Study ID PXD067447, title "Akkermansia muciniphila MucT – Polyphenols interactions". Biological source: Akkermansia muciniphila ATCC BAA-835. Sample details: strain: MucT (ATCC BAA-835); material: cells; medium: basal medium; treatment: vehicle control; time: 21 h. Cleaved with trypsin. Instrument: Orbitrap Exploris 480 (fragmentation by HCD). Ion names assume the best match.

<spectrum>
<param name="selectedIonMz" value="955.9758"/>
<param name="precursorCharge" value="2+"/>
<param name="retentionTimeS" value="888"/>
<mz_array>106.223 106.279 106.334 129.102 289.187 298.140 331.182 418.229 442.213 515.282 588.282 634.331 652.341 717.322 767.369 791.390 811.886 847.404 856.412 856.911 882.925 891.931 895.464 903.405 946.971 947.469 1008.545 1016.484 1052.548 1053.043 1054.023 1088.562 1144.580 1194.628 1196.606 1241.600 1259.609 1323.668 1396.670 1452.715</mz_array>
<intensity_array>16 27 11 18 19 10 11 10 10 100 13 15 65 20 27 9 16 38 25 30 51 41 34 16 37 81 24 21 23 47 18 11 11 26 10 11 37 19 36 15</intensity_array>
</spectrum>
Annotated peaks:
* 289.187 = y3+
* 418.229 = y4+
* 515.282 = y5+
* 652.341 = y6+
* 767.369 = y7+
* 895.464 = y8+
* 1008.545 = y9+
* 1194.628 = y10+
* 1323.668 = y11+
* 1452.715 = y12+
* 856.412 = y14++
* 891.931 = y15++
* 331.182 = b3+
* 588.282 = b5+
* 717.322 = b6+
* 903.405 = b7+
* 1016.484 = b8+
* 1144.580 = b9+
* 1259.609 = b10+
* 1396.670 = b11+
* 811.886 = b13++
* 847.404 = b14++
* 882.925 = b15++
* 129.102 = y1-H2O+
* 634.331 = y6-H2O+
* 442.213 = b4-NH3+
* 1241.600 = b10-H2O+
* 946.971 = parent-H2O++
* 947.469 = parent-NH3++
* 298.140 = int PEA
* 856.911 = y14++ iso1
Candidate: KAMQEEWLKDHPEAAK
Reliability: 0.99
Also possible: none found
Mods: none
Formula: C84H131N23O26S
Calculated monoisotopic mass: 1909.9356 Da
Mass error: +0.7 ppm
Bond coverage: 15 of 15
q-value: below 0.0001
Order not shown by the fragments: none